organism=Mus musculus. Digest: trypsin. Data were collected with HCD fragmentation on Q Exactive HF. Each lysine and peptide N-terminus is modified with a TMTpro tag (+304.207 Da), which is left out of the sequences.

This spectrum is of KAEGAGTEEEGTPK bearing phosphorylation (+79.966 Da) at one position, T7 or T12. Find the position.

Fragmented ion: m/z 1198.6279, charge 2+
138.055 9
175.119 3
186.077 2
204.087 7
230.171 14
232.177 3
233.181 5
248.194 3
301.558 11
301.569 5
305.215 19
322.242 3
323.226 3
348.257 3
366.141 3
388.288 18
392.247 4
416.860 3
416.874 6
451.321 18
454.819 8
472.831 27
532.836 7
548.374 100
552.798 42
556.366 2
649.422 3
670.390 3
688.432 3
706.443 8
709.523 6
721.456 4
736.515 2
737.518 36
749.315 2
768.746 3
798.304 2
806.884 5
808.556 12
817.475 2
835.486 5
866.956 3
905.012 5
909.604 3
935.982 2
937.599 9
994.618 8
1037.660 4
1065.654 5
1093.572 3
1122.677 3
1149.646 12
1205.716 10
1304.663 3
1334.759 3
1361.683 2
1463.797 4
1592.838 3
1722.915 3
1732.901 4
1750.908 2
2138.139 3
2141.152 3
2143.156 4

Site: T7. Peptide: KAEGAGT(+79.97)EEEGTPK. y3+ at 649.422, y4+ at 706.443 and y5+ at 835.486 can be explained by T7 but not by T12.

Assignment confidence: 99%
Fragment matches: 305.215 [whole tag]; 451.321 [y1+]; 548.374 [y2+]; 649.422 [y3+]; 688.432 [y4-H2O+]; 706.443 [y4+]; 709.523 [a1+]; 737.518 [b1+]; 808.556 [b2+]; 817.475 [y5-H2O+]; 835.486 [y5+]; 909.604 [a3+]; 937.599 [b3+]; 994.618 [b4+]; 1037.660 [a5+]; 1065.654 [b5+]; 1093.572 [y7+]; 1122.677 [b6+]; 1149.646 [prec-H3PO4++]; 1205.716 [b7-H3PO4+]; 1304.663 [y10-H3PO4+]; 1334.759 [b8-H3PO4+]; 1361.683 [y11-H3PO4+]; 1463.797 [b9-H3PO4+]; 1592.838 [b10-H3PO4+]; 1750.908 [b12-H3PO4+]